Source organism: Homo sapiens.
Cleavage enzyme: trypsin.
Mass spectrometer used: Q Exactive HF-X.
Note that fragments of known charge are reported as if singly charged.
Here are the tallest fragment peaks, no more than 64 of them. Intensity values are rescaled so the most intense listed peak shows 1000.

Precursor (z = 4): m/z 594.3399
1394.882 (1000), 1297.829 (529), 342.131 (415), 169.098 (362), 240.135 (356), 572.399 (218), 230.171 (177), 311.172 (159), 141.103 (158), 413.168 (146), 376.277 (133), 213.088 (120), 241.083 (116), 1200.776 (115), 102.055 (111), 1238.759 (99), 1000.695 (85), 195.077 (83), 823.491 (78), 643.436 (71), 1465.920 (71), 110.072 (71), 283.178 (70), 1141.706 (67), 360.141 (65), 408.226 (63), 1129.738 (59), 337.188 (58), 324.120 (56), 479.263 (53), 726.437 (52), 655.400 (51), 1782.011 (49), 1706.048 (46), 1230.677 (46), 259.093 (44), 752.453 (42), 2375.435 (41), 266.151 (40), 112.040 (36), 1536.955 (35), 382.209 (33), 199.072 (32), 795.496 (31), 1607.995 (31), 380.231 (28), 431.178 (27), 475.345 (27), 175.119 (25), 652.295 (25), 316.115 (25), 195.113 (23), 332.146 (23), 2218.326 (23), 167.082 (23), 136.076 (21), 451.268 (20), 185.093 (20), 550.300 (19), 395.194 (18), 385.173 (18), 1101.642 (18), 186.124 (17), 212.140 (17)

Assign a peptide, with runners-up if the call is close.
[Acetyl]-SETAPAAPAAAPPAEK[TMT6plex]APVK[TMT6plex]
Confidence: 99%

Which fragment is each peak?
102.055: a1, 141.103: int. AP-CO, 169.098: int. AP, 195.113: int. PP, 230.171: tag ion, 240.135: int. APA, 241.083: b2-H2O, 259.093: b2, 266.151: int. APP, 311.172: int. APAA, 332.146: a3, 337.188: int. PAAP, 342.131: b3-H2O, 360.141: b3, 376.277: y1, 395.194: int. PPAE, 408.226: int. PAAPA, 413.168: b4-H2O, 431.178: b4, 475.345: y2, 479.263: int. PAAPAA, 572.399: y3, 643.436: y4, 652.295: b7-H2O, 655.400: int. PAEK[TMT6plex], 726.437: int. PAEK[TMT6plex]A, 752.453: int. PPAEK[TMT6plex], 795.496: y12-H2O 2+, 823.491: int. PPAEK[TMT6plex]A, 1000.695: y5, 1129.738: y6, 1200.776: y7, 1297.829: y8, 1394.882: y9, 1465.920: y10, 1536.955: y11, 1607.995: y12